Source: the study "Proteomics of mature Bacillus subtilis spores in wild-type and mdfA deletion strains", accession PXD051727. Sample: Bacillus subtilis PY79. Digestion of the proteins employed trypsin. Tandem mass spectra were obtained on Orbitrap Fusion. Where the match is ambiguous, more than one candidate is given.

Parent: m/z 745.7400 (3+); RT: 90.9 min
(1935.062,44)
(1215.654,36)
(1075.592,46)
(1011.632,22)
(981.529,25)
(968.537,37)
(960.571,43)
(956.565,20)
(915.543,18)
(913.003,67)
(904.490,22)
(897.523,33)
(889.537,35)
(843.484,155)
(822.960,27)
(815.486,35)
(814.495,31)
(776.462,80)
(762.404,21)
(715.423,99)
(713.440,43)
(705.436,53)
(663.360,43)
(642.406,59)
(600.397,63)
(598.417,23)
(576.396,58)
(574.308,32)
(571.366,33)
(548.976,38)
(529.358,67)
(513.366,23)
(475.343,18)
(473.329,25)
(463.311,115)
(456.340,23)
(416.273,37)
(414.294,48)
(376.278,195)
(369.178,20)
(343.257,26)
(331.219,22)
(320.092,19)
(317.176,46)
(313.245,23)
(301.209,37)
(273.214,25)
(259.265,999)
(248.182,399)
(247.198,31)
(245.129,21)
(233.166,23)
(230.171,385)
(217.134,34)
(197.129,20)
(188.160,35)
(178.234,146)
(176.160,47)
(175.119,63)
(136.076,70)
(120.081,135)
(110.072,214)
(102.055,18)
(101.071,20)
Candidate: [TMT6plex]-SVIADQIGM[Oxidation]DAIINQFVR 0.99
Modifications: a TMT 6/10/11-plex tag on the N-terminus and oxidation on M9
Chemical formula: C95[13C]4H164N25[15N]O30S
Calculated monoisotopic mass: 2234.1932 Da
Precursor mass error: +2.2 ppm
Observed mass: 2234.198 Da
Fragment annotation:
  101.071 imm. Q
  120.081 imm. F
  175.119 y1
  230.171 cleaved tag
  416.273 b2
  529.358 b3
  600.397 b4
  663.360 y5
  715.423 b5
  815.486 a6
  843.484 b6
  889.537 y7
  956.565 b7
  960.571 y8
  1075.592 y9
  1215.654 y11-CH4SO